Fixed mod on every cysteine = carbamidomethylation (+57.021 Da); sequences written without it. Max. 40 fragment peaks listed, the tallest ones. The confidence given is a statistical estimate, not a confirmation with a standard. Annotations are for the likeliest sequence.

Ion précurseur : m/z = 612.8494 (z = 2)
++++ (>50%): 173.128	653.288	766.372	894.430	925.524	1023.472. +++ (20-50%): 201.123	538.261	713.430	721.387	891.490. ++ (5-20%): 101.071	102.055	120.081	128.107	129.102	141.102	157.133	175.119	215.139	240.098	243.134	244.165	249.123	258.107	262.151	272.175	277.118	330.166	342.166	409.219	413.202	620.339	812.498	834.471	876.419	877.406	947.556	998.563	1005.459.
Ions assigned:
128.11 → a1
175.12 → y1
272.18 → y2
342.17 → b3
413.20 → b4
713.43 → y7
812.50 → y8
998.56 → y10
ID: [+42.0106]-LADAVGLTLGPR, probability 0.40
Observed mass: 1223.684 Da

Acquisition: In terms of species, the sample is from Nicotiana benthamiana. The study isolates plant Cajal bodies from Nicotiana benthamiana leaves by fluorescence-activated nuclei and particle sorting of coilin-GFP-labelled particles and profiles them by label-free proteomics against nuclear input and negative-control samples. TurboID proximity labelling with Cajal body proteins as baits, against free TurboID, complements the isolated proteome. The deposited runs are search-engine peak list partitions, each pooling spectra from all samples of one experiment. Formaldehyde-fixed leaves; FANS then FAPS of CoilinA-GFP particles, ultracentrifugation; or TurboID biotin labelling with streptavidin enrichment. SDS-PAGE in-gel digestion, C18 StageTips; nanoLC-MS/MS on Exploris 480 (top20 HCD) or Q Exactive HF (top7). The proteins had been digested by trypsin. Where isotope peaks gave a fragment's charge, it was converted to its singly charged m/z.